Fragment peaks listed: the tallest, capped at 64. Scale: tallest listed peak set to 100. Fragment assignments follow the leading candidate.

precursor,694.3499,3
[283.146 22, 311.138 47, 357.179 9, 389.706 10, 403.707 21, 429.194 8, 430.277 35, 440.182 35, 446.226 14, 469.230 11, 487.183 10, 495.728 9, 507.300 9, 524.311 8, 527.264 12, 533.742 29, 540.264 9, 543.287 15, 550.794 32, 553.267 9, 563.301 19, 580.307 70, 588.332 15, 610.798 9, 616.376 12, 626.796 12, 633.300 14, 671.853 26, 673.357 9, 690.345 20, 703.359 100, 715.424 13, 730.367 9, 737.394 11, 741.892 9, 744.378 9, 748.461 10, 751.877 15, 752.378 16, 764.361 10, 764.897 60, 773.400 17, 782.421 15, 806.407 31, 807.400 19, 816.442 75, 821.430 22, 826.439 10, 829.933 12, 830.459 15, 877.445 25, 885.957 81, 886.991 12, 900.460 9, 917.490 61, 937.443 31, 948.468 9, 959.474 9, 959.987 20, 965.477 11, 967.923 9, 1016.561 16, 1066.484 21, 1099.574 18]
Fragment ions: 588.332 is y5, 703.359 is y6, 816.442 is y7, 1099.574 is y9, 671.853 is y11²⁺, 764.897 is y12²⁺, 821.430 is y13²⁺, 885.957 is y14²⁺, 959.474 is y15²⁺, 311.138 is b2, 440.182 is b3, 553.267 is b4, 540.264 is b8²⁺, 633.300 is b9²⁺, 877.445 is y14-NH3²⁺, 283.146 is a2, 429.194 is internal-IDAE, 543.287 is internal-IWKD
Best match: YFEIWKDPWIDAEIQK
Match confidence: 0.99
Monoisotopic mass: 2080.0306 Da
Mass error: -1.3 ppm
Intensity explained: 43%
Bonds covered: 10 of 15
Stretches of unproven order: K6-D7, A12-K16
Looks chimeric with: HDLTLPEMEVSDIENIVK [z=3] - 580.307 is b5, 806.407 is b7, 830.459 is y7, 917.490 is y8, 937.443 is b8, 1016.561 is y9, 1066.484 is b9

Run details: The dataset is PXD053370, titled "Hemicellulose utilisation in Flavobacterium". The biological source of the sample is Flavobacterium sp. F52. The sample: strain: DSM2064 (UW101); material: whole cells; medium: minimal A medium with xyloglucan. The protein sample was treated with trypsin for digestion. Instrument of acquisition: Orbitrap Fusion.